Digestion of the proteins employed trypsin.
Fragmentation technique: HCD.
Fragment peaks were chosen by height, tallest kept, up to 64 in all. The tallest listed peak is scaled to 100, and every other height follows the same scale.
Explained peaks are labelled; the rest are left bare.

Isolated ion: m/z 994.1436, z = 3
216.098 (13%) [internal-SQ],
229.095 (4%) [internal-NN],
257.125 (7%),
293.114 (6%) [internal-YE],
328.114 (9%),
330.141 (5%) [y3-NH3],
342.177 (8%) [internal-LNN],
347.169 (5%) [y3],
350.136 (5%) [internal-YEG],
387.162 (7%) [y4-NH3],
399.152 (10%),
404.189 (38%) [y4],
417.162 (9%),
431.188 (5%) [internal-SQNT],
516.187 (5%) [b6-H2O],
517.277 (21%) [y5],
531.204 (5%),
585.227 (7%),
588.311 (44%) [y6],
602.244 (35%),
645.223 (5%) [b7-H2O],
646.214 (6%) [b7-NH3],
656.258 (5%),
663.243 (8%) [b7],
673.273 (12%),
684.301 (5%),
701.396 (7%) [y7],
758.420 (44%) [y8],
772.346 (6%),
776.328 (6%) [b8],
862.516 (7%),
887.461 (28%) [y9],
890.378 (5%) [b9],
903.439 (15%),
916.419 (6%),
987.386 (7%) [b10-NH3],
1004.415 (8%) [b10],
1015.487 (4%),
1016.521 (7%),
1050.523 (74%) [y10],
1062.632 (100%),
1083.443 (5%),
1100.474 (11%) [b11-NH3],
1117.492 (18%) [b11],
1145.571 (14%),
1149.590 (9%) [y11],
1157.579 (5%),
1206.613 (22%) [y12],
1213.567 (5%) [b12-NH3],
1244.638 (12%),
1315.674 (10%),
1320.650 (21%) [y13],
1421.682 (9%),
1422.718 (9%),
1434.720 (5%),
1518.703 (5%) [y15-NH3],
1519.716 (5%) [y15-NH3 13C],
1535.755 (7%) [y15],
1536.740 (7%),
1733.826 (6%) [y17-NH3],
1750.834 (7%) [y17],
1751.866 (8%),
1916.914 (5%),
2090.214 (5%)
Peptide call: SGGMSNELNNIISQNTNGVYEGIAIGGDR (confidence 99%)
Chemical formula: C122H198N38O47S | Calculated mass: 2979.3992 Da | Share of listed intensity explained: 58% | Bonds covered: 18 of 28